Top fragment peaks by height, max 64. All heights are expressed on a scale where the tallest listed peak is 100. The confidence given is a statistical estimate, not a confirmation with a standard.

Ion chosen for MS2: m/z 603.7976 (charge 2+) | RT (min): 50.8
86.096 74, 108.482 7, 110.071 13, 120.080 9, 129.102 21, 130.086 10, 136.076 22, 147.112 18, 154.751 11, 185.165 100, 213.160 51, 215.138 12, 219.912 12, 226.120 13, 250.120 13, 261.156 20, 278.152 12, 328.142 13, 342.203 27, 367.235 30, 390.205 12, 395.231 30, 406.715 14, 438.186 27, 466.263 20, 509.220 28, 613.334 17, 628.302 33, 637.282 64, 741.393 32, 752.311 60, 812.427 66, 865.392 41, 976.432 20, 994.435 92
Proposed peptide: LVELDGAAC[+57.0215]MK
ID confidence: confident, 99%
Modifications: carbamidomethylation on C9; Chemical formula: C50H87N13O17S2; Calculated mass: 1205.5784 Da; Mass error: +1.8 ppm; Bonds covered: 8 of 10; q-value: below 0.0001; From protein: Nicotinate phosphoribosyltransferase (TGME49_208530, A0A125YMB6); Species: Toxoplasma gondii; Precursor neutral mass: 1205.581 Da; Order not fixed by the main ion series: L1-V2, G6-A7
Peak assignments:
86.096 74 L/I immonium, 108.482 7 ?, 110.071 13 ?, 120.080 9 ?, 129.102 21 y1-H2O, 130.086 10 y1-NH3, 136.076 22 ?, 147.112 18 y1, 154.751 11 ?, 185.165 100 a2, 213.160 51 b2, 215.138 12 ?, 219.912 12 ?, 226.120 13 ?, 250.120 13 ?, 261.156 20 ?, 278.152 12 y2, 328.142 13 ?, 342.203 27 b3, 367.235 30 ?, 390.205 12 ?, 395.231 30 ?, 406.715 14 ?, 438.186 27 y3, 466.263 20 ?, 509.220 28 y4, 613.334 17 ?, 628.302 33 ?, 637.282 64 y6, 741.393 32 ?, 752.311 60 y7, 812.427 66 ?, 865.392 41 y8, 976.432 20 y9-H2O, 994.435 92 y9

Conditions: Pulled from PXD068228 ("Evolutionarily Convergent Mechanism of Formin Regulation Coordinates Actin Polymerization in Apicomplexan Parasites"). The sample comes from Toxoplasma gondii ME49. The peptides come from proteins digested with trypsin. Acquisition instrument: Orbitrap Eclipse.